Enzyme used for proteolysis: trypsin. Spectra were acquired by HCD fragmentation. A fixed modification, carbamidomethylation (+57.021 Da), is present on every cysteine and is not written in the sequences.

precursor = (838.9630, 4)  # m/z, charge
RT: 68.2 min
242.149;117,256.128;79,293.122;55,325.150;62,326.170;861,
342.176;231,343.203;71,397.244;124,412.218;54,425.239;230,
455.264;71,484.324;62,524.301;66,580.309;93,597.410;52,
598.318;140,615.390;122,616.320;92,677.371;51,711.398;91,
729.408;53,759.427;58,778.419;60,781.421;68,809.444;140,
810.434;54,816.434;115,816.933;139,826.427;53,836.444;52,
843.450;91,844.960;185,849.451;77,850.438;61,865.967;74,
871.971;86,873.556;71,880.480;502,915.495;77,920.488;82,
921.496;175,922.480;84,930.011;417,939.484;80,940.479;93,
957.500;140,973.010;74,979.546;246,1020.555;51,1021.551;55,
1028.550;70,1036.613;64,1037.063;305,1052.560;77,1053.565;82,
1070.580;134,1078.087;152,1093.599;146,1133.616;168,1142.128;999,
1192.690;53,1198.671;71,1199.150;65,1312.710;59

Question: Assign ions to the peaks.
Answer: 615.390 (y5+), 809.444 (y13++), 844.960 (y14++ +A), 880.480 (y15++ +A), 930.011 (y16++ +V), 979.546 (y17++ +V), 1037.063 (y18++ +D), 1093.599 (y19++ +L), 1142.128 (y20++ +P), 1198.671 (y21++ +L), 1312.710 (y23++ +NN), 242.149 (b3+ +LAG), 616.320 (b7+), 729.408 (b8+ +I), 843.450 (b9+ +N), 957.500 (b10+ +N), 1070.580 (b11+ +L), 836.444 (y14-NH3++), 871.971 (y15-NH3++), 921.496 (y16-NH3++), 1028.550 (y18-NH3++), 1133.616 (y20-NH3++), 412.218 (b5-H2O+), 598.318 (b7-H2O+), 711.398 (b8-H2O+), 826.427 (b9-NH3+), 939.484 (b10-H2O+), 940.479 (b10-NH3+), 1052.560 (b11-H2O+), 1053.565 (b11-NH3+), 326.170 (int(PLD)), 342.176 (int(INN)), 425.239 (int(PLDV))

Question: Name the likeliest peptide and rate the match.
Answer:
  LAGTSSVINNLPLDVVAATFNLQRNEARQLK | 99%

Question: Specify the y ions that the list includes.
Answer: y5, y13, y14, y15, y16, y17, y18, y19, y20, y21 and y23.